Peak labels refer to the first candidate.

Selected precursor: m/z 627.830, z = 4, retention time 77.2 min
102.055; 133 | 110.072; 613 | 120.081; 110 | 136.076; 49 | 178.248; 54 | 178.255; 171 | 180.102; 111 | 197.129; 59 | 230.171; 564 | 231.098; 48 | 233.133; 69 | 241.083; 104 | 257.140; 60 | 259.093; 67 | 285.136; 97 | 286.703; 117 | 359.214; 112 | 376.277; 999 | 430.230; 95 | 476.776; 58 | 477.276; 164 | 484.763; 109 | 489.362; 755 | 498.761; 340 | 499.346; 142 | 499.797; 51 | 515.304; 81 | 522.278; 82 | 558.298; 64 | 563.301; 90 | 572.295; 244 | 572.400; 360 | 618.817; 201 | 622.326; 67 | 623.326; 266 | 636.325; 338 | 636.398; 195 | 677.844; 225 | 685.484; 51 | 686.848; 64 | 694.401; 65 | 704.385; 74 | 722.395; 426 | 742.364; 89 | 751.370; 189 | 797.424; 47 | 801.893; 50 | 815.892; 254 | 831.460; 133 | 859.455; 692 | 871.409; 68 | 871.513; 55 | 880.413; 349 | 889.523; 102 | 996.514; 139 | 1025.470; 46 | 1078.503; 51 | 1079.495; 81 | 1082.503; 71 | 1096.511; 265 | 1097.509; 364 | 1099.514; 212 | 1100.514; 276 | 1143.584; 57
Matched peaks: 376.277 [y1] | 489.362 [y2] | 859.455 [b5] | 110.072 [imm. H] | 230.171 [whole tag] | 722.395 [b4] | 572.400 [y3-CH4SO] | 880.413 [b12(2+)] | 498.761 [b6(2+)] | 636.325 [b8(2+)] | 623.326 [b3] | 815.892 [b11(2+)] | 572.295 [b7(2+)] | 677.844 [b9-H2O(2+)] | 636.398 [y3] | 751.370 [b10(2+)] | 996.514 [b6] | 102.055 [imm. E] | 831.460 [a5] | 359.214 [b1] | 120.081 [imm. F] | 241.083 [EE-H2O internal] | 285.136 [HF internal] | 430.230 [b5(2+)] | 742.364 [b10-H2O(2+)] | 522.278 [b2] | 704.385 [b4-H2O] | 871.409 [b12-H2O(2+)] | 259.093 [EE internal] | 694.401 [a4] | 686.848 [b9(2+)] | 257.140 [HF-CO internal] | 1143.584 [b7] | 685.484 [y4-CH4SO] | 136.076 [imm. Y] | 231.098 [TE internal]
Potential peptides: {"(tmt)-EYTVHHFQTEEELM(ox)LK(tmt)": "99%"}
PTMs: a TMT 6/10/11-plex tag on the N-terminus, oxidation on M14 and a TMT 6/10/11-plex tag on K16
Explained intensity: 72%
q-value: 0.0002
Protein: Hemerythrin-like metal-binding protein (Dhaf_0183, B8FZG8)
Location: 54-69
Precursor neutral mass: 2507.291 Da
Residues the ladder does not order: none

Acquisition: Species of origin: Desulfitobacterium hafniense DCB-2. Recorded for this sample: strain: DCB-2; material: cells; extract: OFF-Gel peptide fraction; fraction: 02. enzyme=trypsin. Which instrument and fragmentation? Orbitrap Fusion Lumos and HCD.